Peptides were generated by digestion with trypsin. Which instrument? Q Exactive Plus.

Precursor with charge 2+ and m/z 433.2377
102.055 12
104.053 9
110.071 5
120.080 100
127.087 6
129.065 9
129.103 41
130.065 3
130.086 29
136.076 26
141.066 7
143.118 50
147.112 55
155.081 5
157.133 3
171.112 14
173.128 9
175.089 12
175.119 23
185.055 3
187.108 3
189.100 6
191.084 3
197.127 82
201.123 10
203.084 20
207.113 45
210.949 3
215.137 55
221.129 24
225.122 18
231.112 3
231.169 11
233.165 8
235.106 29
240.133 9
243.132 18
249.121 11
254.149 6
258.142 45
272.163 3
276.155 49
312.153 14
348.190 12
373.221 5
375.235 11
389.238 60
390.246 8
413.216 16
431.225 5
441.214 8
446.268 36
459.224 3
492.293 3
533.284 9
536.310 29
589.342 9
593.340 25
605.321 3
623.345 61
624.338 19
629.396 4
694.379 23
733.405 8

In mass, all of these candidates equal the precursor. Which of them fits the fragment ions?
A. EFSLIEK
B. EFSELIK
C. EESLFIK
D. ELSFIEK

D fits best.

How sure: confident, 99%
Peak assignments: {"102.055": "a1", "120.080": "immonium F", "129.103": "y1-H2O", "130.086": "y1-NH3", "147.112": "y1", "173.128": "LS-CO internal", "201.123": "LS internal", "207.113": "SF-CO internal", "215.137": "a2", "225.122": "b2-H2O", "235.106": "SF internal", "243.132": "b2", "258.142": "y2-H2O", "276.155": "y2", "312.153": "b3-H2O", "348.190": "LSF internal", "389.238": "y3", "459.224": "b4-H2O", "536.310": "y4", "605.321": "y5-H2O", "623.345": "y5"}